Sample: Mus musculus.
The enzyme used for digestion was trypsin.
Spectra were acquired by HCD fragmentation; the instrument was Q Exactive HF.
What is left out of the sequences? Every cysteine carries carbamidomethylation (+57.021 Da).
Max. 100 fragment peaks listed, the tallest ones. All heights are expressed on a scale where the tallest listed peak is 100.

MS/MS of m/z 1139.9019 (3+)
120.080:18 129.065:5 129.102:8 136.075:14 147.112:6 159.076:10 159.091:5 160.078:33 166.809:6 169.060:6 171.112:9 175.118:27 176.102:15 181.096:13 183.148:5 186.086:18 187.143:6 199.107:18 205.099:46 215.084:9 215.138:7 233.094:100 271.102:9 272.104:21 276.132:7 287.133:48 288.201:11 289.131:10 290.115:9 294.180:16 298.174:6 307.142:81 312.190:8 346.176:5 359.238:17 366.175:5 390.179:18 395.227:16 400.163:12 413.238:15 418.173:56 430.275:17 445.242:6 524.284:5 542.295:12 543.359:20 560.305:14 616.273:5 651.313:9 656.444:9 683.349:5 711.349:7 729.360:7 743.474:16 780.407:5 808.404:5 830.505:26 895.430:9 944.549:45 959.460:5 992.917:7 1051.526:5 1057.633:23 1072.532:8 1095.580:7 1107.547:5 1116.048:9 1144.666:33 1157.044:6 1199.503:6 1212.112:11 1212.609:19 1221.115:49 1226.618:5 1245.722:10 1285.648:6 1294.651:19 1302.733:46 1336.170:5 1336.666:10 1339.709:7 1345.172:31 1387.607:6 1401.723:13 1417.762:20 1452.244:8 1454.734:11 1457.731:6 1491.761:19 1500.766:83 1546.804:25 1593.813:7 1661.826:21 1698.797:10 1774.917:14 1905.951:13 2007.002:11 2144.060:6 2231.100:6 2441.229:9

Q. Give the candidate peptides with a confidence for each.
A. MTGQPTITFPISHTMLDEDGTSLNSSILAALR (99%)

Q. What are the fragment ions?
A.
120.080: imm(F)
159.076: internal TG
171.112: internal PT-CO
175.118: y1
181.096: internal PT-H2O
186.086: internal GQ
187.143: internal TI-CO
199.107: internal PT
205.099: a2
215.084: b2-H2O
215.138: internal TI
233.094: b2
272.104: b3-H2O
287.133: internal TGQ
288.201: y2
290.115: b3
294.180: internal PTI-H2O
298.174: internal PIS
312.190: internal PTI
346.176: internal TFP
359.238: y3
390.179: a4
400.163: b4-H2O
413.238: internal PTIT
418.173: b4
430.275: y4
445.242: internal FPIS
543.359: y5
560.305: internal PTITF
616.273: b6
656.444: y6
711.349: b7-H2O
729.360: b7
743.474: y7
830.505: y8
944.549: y9
959.460: b9-H2O
1057.633: y10
1072.532: y20^2
1116.048: y21^2
1144.666: y11
1212.112: y23-H2O^2
1212.609: y23-NH3^2
1221.115: y23^2
1245.722: y12
1285.648: y24-H2O^2
1294.651: y24^2
1302.733: y13
1336.170: y25-H2O^2
1336.666: y25-NH3^2
1345.172: y25^2
1401.723: y26^2
1417.762: y14
1452.244: y27^2
1491.761: y28-H2O^2
1500.766: y28^2
1546.804: y15
1661.826: y16
1774.917: y17
1905.951: y18
2007.002: y19
2144.060: y20
2231.100: y21
2441.229: y23

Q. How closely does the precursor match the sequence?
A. The expected m/z is 1139.9058, making the error -3.4 ppm.

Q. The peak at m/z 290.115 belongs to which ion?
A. For m/z 290.115, the assignment is b3: the first 3 residues (MTG), charge 1+.

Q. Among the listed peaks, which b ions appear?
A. b2, b3, b4, b6 and b7.